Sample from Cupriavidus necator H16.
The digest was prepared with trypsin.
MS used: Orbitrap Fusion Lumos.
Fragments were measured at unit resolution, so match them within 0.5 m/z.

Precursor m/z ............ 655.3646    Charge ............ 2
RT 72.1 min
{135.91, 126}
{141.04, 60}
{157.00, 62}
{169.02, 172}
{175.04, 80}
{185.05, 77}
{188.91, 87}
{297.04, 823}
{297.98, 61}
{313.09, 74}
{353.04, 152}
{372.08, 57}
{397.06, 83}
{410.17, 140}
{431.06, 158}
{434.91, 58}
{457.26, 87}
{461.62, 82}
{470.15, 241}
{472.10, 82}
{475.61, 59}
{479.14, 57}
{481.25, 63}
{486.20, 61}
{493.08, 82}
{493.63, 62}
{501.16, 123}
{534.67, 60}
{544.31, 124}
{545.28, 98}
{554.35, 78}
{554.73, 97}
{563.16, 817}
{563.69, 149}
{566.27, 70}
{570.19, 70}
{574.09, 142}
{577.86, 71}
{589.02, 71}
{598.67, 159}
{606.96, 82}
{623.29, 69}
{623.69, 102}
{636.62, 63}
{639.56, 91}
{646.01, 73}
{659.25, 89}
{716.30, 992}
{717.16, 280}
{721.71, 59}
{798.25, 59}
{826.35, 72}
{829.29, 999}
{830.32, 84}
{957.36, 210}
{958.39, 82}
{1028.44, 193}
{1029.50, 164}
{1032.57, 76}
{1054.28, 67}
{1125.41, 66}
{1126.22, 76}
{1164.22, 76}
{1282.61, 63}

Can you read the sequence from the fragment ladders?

Precursor record: m/z 655.3646 | charge 2+ | neutral mass 1308.715 Da.

y series, reading in from the C-terminus, initial value water plus a proton (19.018):
y1 175.04: +156.02 = R
y3 431.06: +256.02 = a gap consistent with K/Q + K/Q
y4 544.31: +113.25 = L/I
y5 659.25: +114.94 = D
y6 716.30: +57.05 = G
y7 829.29: +112.99 = L/I
y8 957.36: +128.07 = K/Q
y9 1028.44: +71.08 = A
y10 1125.41: +96.97 = P
From the last y ion to the whole peptide (MH+): 184.31 = perhaps A + L/I, or P + S (order unknown)

b ladder from the N-terminus, baseline proton = 1.007:
b2 185.05: +184.04 = perhaps A + L/I, or P + S (order unknown)
b4 353.04: +167.99 = perhaps A + P (order unknown)
b5 481.25: +128.21 = K/Q

Combined: <gap 184.04>PA(K/Q)LGDL<gap 256.02>R. These steps give only the mass of each gap. Each L may be isoleucine.

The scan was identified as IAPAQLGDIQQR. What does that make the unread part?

- IA: calculated 184.121, observed 184.04
- QQ: calculated 256.117, observed 256.02
Its calculated mass is 1308.715 Da, and the precursor gives 1308.715.

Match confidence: secure
Fragment ions: 829.29 y7; 716.30 y6; 563.16 y10++; 717.16 y6 isotope; 470.15 y8-H2O++; 957.36 y8; 1028.44 y9; 598.67 y11++; 431.06 y3; 353.04 b4; 544.31 y4; 659.25 y5; 830.32 y7 isotope; 958.39 y8 isotope; 175.04 y1; 185.05 b2; 566.27 a6; 623.29 a7; 1125.41 y10; 481.25 b5; 479.14 y8++